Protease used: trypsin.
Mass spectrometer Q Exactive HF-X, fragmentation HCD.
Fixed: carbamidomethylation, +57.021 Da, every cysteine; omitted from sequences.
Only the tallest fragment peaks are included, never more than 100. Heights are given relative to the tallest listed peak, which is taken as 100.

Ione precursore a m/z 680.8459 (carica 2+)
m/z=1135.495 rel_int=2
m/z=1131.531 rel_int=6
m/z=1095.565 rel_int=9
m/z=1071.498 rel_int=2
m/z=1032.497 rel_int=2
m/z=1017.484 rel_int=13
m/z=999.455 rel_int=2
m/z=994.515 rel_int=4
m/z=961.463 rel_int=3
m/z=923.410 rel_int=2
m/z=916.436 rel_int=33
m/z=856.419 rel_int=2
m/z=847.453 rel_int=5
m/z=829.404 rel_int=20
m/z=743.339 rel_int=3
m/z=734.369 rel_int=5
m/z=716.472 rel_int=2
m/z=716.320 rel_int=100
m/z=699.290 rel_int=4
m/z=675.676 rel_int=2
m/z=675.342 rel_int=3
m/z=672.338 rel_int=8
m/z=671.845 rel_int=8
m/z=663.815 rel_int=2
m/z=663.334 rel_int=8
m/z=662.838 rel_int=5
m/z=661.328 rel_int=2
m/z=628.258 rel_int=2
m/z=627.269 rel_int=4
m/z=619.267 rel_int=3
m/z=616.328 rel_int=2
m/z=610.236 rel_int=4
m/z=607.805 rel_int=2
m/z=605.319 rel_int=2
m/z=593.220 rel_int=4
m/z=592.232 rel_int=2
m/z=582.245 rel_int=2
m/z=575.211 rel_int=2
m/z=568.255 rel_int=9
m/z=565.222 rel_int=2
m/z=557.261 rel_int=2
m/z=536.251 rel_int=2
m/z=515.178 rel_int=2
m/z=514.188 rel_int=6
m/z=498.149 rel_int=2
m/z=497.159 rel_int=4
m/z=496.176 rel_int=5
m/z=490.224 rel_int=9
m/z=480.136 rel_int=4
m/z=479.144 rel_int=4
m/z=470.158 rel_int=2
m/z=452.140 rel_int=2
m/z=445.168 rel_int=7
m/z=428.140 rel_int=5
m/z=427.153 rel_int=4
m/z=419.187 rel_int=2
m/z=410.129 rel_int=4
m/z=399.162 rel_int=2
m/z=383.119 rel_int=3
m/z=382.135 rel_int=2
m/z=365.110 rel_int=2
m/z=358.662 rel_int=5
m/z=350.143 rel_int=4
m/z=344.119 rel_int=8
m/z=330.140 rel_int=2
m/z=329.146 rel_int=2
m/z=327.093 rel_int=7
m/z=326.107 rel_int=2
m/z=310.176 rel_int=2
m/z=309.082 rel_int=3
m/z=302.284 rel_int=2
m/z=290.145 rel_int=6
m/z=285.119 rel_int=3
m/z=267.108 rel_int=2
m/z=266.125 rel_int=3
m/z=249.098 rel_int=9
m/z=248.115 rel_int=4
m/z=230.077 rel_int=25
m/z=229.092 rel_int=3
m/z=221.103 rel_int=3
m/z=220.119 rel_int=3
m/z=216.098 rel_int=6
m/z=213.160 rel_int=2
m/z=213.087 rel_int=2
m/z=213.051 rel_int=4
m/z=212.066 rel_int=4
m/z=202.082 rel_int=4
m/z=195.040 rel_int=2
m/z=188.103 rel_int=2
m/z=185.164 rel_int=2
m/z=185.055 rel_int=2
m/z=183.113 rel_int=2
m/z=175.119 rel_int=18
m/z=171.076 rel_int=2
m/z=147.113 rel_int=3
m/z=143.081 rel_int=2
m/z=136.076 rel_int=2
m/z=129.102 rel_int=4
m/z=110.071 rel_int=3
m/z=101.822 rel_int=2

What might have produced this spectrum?
QHTFIETETVR (confidence 99%)

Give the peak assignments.
imm(H)	110.071
y(1)+	175.119
b(2)-H2O+	248.115
b(2)-NH3+	249.098
b(2)+	266.125
b(3)-NH3+	350.143
y(5)+	605.319
y(10)-H2O++	607.805
parent-H2O++	671.845
parent-NH3++	672.338
y(6)+	734.369
y(7)+	847.453
y(8)+	994.515
y(9)+	1095.565
Likely also present: DNNTSLPEAEDR [z=2] - b(2)+ 230.077, y(2)+ 290.145, b(3)+ 344.119, y(3)+ 419.187, b(4)+ 445.168, y(4)+ 490.224, y(5)+ 619.267, y(6)+ 716.320, y(7)+ 829.404, y(8)+ 916.436, y(9)+ 1017.484, y(10)+ 1131.531